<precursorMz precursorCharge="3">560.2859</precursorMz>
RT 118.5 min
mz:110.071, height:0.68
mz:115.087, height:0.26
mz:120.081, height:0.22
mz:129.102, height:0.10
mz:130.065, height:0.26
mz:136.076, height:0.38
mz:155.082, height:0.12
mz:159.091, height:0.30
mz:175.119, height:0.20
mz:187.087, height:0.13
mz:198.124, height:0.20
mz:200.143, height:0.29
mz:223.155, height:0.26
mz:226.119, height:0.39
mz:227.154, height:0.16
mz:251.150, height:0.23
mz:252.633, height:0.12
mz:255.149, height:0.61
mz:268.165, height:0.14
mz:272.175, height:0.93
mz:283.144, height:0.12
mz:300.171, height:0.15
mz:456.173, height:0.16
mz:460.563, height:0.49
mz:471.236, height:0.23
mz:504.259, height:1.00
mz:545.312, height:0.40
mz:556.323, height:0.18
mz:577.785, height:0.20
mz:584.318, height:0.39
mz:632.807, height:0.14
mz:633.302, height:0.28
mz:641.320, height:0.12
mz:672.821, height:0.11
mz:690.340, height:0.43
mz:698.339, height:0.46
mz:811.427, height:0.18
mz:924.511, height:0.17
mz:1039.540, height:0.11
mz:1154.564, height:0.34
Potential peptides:
1. WLPQN(deam)DLLGHPMTR: 99%
Modified residues: deamidation on N5
Elemental formula: C75H115N21O21S
Monoisotopic mass: 1677.8297 Da
Precursor mass error: +3.7 ppm
Stretches of unproven order: W1-L2, P3-Q4, P11-T13
Interpreted peaks: imm. H at 110.071, imm. W at 159.091, y1 at 175.119, int. PQ-CO at 198.124, int. PQ at 226.119, y4 2+ at 252.633, a2 at 272.175, b2 at 300.171, int. PQN(deam)D at 456.173, y12 3+ at 460.563, y4 at 504.259, y10 2+ at 577.785, y11-H2O 2+ at 632.807, y11-NH3 2+ at 633.302, y5 at 641.320, y12 2+ at 690.340, y6 at 698.339, y7 at 811.427, y8 at 924.511, y9 at 1039.540, y10 at 1154.564

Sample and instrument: Origin (species): Homo sapiens. Sample conditions: method: Q Exactive, LC-MS/MS. The digestion used trypsin. Acquired with HCD fragmentation.